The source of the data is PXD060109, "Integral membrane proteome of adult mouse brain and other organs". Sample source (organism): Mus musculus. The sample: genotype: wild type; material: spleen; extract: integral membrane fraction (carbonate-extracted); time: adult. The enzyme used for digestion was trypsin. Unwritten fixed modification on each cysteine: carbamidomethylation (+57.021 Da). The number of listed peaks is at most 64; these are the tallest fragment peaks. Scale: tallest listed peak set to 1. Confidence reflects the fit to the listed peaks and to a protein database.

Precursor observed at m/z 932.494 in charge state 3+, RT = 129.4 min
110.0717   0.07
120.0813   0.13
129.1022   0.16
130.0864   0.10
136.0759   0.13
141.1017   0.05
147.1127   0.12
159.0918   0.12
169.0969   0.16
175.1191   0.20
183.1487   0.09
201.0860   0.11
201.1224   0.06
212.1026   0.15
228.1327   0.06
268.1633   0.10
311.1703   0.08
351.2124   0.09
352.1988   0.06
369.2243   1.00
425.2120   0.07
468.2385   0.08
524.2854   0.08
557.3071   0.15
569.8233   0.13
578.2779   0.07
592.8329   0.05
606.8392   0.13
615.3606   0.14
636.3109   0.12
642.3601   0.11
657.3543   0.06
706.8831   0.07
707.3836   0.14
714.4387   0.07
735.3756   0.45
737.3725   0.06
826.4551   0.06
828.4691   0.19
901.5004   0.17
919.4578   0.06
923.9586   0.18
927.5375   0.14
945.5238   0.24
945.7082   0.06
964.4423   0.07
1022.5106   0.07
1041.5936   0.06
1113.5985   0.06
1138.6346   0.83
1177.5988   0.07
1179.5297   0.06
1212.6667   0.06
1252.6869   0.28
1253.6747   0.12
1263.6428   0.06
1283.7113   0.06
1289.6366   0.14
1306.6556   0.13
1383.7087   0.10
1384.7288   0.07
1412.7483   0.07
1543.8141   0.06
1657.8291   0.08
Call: NRDLHVPIPAVAEMNPNVNVFVPPR [firm]
Molecular formula: C125H199N37O34S; Theoretical neutral mass: 2794.4701 Da; Explained intensity: 70%; Bond coverage: 16 of 24; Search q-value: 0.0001; Source protein: Immunoglobulin heavy constant mu (Ighm, P01872); Residues: 96-120; Species: Mus musculus; Measured neutral mass: 2794.460 Da; Stretches of unproven order: N1-H5, P7-I8, P9-A10, F21-V22
Matched peaks: immonium H = 110.0717, immonium F = 120.0813, PA-CO internal = 141.1017, PA internal = 169.0969, y1 = 175.1191, AE internal = 201.0860, NP internal = 212.1026, PAV internal = 268.1633, PNV internal = 311.1703, y3-H2O = 351.2124, y3-NH3 = 352.1988, y3 = 369.2243, NPNV internal = 425.2120, b10++ = 557.3071, y10++ = 569.8233, b11++ = 606.8392, y5 = 615.3606, b5 = 636.3109, b12++ = 642.3601, b13++ = 706.8831, y6 = 714.4387, b6 = 735.3756, y7 = 828.4691, y8 = 927.5375, b8 = 945.5238, y9 = 1041.5936, b10 = 1113.5985, y10 = 1138.6346, b11 = 1212.6667, y11 = 1252.6869, b23-H2O++ = 1253.6747, b12 = 1283.7113, y12 = 1383.7087, b13 = 1412.7483, b14 = 1543.8141, b15 = 1657.8291